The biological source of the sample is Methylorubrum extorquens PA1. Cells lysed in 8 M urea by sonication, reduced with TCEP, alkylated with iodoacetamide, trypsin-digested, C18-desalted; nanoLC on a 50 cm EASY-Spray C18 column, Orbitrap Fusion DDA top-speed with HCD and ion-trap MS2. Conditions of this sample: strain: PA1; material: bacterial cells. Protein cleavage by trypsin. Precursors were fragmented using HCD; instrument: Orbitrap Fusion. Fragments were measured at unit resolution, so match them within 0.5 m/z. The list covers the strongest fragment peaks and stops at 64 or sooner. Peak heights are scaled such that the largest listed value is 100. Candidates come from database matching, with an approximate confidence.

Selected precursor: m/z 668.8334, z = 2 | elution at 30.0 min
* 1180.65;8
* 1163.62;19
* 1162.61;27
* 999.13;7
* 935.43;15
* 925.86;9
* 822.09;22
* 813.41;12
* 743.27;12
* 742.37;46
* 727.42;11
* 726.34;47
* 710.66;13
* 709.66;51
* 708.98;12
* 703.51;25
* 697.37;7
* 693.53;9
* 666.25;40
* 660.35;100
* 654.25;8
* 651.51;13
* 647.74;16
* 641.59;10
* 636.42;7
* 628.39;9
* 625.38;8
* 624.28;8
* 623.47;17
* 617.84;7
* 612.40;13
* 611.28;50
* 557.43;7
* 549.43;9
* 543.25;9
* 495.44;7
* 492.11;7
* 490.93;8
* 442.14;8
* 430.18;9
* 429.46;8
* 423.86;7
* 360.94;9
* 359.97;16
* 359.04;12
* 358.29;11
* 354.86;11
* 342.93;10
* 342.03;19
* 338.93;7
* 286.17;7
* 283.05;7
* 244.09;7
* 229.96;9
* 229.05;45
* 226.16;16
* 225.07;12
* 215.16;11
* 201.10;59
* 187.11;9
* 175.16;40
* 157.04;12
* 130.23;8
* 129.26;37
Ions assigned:
mz,ion
175.16,y1
611.28,y5
726.34,y6
1180.65,y11
813.41,b8
1162.61,b11
157.04,y1-H2O
129.26,a1
612.40,y5 iso1
727.42,y6 iso1
1163.62,b11 iso1
Best hit: RQGLVGDSFSDR (confident, 99%)
Elemental formula: C55H89N19O20 | Calculated mass: 1335.6531 Da | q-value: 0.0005 | Protein match: Amidophosphoribosyltransferase (purF, A0A1S1P706) | Species: Methylorubrum extorquens | Observed mass: 1335.652 Da